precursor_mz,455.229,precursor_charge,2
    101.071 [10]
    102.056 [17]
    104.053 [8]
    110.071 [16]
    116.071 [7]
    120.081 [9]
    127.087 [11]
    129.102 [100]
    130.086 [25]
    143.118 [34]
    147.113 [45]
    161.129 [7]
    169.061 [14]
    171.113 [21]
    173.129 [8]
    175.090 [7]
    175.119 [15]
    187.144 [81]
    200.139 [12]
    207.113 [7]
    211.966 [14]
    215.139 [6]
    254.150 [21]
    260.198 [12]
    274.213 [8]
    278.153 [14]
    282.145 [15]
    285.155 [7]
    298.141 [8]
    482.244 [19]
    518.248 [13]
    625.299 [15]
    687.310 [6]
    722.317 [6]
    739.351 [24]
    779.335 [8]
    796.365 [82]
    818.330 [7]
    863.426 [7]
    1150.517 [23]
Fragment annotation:
147.113: y1
278.153: y2
482.244: y4
625.299: y5
739.351: y6
796.365: y7
171.113: b2
285.155: b3
129.102: y1-H2O
130.086: y1-NH3
722.317: y6-NH3
779.335: y7-NH3
143.118: a2
104.053: imm M
120.081: imm F
Possible identities: {"LGNE[Methyl]GFMK": 0.90}
Formula: C40H64N10O12S; Monoisotopic mass: 908.4426 Da; Bonds covered: 6 of 7; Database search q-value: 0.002; Measured neutral mass: 908.443 Da; Order taken from the database: G5-F6

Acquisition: Source species: Bacillus subtilis subsp. subtilis str. 168. The sample: strain: 168. Protein digestion was performed with trypsin. Instrument = Q Exactive.